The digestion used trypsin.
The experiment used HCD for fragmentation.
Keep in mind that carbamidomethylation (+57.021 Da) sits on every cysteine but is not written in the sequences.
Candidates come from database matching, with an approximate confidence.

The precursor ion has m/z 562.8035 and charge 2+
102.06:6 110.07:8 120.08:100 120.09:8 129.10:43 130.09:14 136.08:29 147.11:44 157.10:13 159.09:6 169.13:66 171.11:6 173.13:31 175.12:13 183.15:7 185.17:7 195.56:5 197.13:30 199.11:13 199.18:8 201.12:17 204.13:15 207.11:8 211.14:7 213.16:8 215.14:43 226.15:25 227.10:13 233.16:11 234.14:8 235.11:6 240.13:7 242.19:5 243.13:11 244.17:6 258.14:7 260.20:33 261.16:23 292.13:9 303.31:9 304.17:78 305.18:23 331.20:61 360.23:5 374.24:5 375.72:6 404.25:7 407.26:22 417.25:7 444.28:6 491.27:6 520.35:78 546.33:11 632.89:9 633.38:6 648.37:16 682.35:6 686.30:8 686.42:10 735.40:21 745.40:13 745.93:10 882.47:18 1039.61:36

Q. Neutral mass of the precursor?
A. The calculation (m/z − 1.00728) × 2 returns 1123.592 Da.

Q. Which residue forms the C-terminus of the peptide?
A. The residue is lysine (K).

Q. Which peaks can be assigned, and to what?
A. a1 (102.06), imm F (120.08), y1-H2O (129.10), y1-NH3 (130.09), y1 (147.11), a2 (215.14), y2 (234.14), b2 (243.13), FSG internal (292.13), y3 (331.20), y4 (444.28), y6 (648.37), y7 (735.40), y8 (882.47)

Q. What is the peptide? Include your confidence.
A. EIFSGFLPSK
How sure: 99%

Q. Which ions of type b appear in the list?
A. b2.

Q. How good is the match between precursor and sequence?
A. Calc. m/z 562.8030, error +1.0 ppm.

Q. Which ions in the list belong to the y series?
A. y1, y2, y3, y4, y6, y7 and y8.